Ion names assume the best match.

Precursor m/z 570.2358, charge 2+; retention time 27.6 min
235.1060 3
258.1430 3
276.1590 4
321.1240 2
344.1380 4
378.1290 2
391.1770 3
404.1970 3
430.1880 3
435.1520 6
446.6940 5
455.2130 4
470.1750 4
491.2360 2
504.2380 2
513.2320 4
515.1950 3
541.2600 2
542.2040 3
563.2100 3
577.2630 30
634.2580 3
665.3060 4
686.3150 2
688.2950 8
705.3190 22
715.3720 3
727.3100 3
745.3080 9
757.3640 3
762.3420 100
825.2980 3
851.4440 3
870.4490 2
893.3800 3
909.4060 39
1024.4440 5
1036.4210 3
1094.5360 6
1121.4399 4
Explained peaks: {"276.1590": "y2 +EK", "391.1770": "y3 +D", "577.2630": "y4 +W", "705.3190": "y5 +Q", "762.3420": "y6 +G", "909.4060": "y7 +F", "455.2130": "y7 2+", "1024.4440": "y8 +D", "378.1290": "b3 +DDF", "435.1520": "b4 +G", "563.2100": "b5 +Q", "258.1430": "y2-H2O", "688.2950": "y5-NH3", "745.3080": "y6-NH3", "446.6940": "y7-NH3 2+"}
Suggested sequence: DDFGQWDEK
Chance of being right: 99%
PTMs: none | Chemical formula: C50H66N12O19 | Precursor mass error: +0.3 ppm | Backbone bonds with an ion: 7 of 8 | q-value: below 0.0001 | Observed mass: 1138.457 Da | Stretches of unproven order: E8-K9

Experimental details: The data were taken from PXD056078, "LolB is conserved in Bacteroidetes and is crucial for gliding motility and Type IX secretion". Organism(s): Flavobacterium johnsoniae. Digestion enzyme: trypsin. Data were collected on timsTOF Pro.